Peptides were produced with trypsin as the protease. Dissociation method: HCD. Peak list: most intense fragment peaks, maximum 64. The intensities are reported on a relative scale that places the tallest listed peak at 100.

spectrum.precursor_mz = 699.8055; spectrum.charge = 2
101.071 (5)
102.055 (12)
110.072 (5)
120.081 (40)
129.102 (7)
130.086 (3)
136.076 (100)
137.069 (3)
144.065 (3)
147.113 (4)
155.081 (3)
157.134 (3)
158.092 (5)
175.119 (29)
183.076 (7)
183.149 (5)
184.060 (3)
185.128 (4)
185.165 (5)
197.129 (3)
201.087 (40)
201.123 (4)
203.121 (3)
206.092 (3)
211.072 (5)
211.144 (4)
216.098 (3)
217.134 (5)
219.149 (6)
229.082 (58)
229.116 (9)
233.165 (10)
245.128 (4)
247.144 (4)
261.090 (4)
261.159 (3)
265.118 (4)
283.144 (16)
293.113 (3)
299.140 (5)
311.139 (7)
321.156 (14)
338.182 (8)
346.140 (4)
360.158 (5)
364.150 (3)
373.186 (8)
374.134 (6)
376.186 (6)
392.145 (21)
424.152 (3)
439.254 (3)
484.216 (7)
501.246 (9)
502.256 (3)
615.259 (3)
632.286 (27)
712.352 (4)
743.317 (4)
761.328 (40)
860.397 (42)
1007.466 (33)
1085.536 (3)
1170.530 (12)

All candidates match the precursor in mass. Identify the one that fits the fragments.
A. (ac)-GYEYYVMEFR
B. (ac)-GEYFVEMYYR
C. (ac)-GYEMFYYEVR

Final answer: B, (ac)-GEYFVEMYYR. The b and y ion matches total 3 for A, 10 for B and 3 for C.

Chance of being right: 99%
Marked peaks: imm. E = 102.055, imm. F = 120.081, imm. Y = 136.076, y1-17 = 158.092, y1 = 175.119, a2 = 201.087, b2-18 = 211.072, int. FV-28 = 219.149, b2 = 229.082, int. FV = 247.144, int. EM = 261.090, int. EY-28 = 265.118, int. YF-28 = 283.144, int. EY = 293.113, int. YF = 311.139, y2-17 = 321.156, y2 = 338.182, int. VEM = 360.158, a3 = 364.150, b3-18 = 374.134, int. FVE = 376.186, b3 = 392.145, int. EMY = 424.152, y3-17 = 484.216, y3 = 501.246, y4-17 = 615.259, y4 = 632.286, y5-18 = 743.317, y5 = 761.328, y6 = 860.397, y7 = 1007.466, y8 = 1170.530